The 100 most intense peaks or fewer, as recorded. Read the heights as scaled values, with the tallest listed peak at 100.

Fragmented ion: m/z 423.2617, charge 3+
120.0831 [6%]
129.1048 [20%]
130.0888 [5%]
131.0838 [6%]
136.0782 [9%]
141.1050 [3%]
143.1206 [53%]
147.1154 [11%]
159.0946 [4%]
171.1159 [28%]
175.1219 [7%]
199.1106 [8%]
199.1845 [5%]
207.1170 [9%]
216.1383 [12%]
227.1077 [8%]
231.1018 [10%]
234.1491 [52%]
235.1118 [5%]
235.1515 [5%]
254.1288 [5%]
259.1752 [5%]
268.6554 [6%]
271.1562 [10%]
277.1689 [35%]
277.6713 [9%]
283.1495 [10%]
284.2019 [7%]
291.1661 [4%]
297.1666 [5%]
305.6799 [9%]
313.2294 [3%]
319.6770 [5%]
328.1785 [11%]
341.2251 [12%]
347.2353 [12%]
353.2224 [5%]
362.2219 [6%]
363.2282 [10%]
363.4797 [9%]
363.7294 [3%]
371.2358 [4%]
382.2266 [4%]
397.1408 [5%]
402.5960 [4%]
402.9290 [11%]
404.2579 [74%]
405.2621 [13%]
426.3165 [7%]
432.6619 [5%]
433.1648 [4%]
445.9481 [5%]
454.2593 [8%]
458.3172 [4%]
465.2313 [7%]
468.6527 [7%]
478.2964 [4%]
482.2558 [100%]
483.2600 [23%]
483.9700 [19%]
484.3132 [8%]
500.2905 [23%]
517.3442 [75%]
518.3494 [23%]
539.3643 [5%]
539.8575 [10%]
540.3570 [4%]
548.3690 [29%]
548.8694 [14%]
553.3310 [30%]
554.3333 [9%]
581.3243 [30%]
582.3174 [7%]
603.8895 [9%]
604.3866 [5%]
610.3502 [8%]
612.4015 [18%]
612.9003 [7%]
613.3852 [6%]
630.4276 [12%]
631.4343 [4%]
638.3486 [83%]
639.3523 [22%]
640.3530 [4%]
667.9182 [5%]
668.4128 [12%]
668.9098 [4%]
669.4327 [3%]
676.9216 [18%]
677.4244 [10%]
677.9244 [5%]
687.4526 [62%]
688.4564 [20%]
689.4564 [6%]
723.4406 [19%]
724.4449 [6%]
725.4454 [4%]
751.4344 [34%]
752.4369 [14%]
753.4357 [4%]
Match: [Carbamyl]-VKGPGVGLLGISK [0.98]
Modifications: carbamylation on the N-terminus | Elemental formula: C57H102N16O16 | Precursor error: -2.1 ppm | Neutral mass: 1266.763 Da | Residues whose order the peaks leave open: V1-V6
Annotated peaks: 147.12 -> y(1) | 234.15 -> y(2) | 347.24 -> y(3) | 404.26 -> y(4) | 517.34 -> y(5) | 259.18 -> y(5)^2 | 630.43 -> y(6) | 687.45 -> y(7) | 129.10 -> y(1)-18 | 130.09 -> y(1)-17 | 216.14 -> y(2)-18 | 284.20 -> internal-GLL | 341.23 -> internal-GLLG | 371.24 -> internal-LGIS | 235.15 -> y(2) 13C | 405.26 -> y(4) 13C | 518.35 -> y(5) 13C | 631.43 -> y(6) 13C | 688.46 -> y(7) 13C | 689.46 -> y(7) 13C2

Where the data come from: The sample was prepared from Homo sapiens. Fragmented using HCD.